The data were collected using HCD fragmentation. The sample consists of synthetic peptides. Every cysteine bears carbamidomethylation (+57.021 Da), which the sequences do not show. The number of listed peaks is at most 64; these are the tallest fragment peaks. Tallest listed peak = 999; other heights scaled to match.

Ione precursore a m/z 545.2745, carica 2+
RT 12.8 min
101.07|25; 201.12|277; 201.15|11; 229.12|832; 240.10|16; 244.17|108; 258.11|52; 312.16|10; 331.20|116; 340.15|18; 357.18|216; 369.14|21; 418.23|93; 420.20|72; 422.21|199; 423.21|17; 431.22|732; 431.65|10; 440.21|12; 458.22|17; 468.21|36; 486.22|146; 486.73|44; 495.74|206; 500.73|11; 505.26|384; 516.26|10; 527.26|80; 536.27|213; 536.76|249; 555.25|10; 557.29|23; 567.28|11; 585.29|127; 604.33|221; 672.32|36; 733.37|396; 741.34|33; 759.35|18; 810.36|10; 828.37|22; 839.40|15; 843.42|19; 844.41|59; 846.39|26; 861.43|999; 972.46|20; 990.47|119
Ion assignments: 244.17 [y2 +PK]; 331.20 [y3 +S]; 418.23 [y4 +S]; 505.26 [y5 +S]; 604.33 [y6 +V]; 733.37 [y7 +E]; 861.43 [y8 +Q]; 431.22 [y8²⁺]; 990.47 [y9 +E]; 495.74 [y9²⁺]; 229.12 [b2 +VE]; 357.18 [b3 +Q]; 486.22 [b4 +E]; 585.29 [b5 +V]; 672.32 [b6 +S]; 759.35 [b7 +S]; 846.39 [b8 +S]; 843.42 [y8-H2O]; 844.41 [y8-NH3]; 422.21 [y8-H2O²⁺]; 972.46 [y9-H2O]; 486.73 [y9-H2O²⁺]; 340.15 [b3-NH3]; 468.21 [b4-H2O]; 567.28 [b5-H2O]; 741.34 [b7-H2O]; 828.37 [b8-H2O]; 201.12 [a2]; 458.22 [a4]; 557.29 [a5]; 536.27 [p-H2O²⁺]; 536.76 [p-NH3²⁺]; 240.10 [EQ-H2O internal]; 258.11 [EQ internal]; 101.07 [Imm-Q]
Leading candidate: VEQEVSSSPK (99%)
Modified residues: none | Elemental formula: C45H76N12O19 | Error: -0.5 ppm | Matched intensity: 95% | Bonds covered: 8 of 9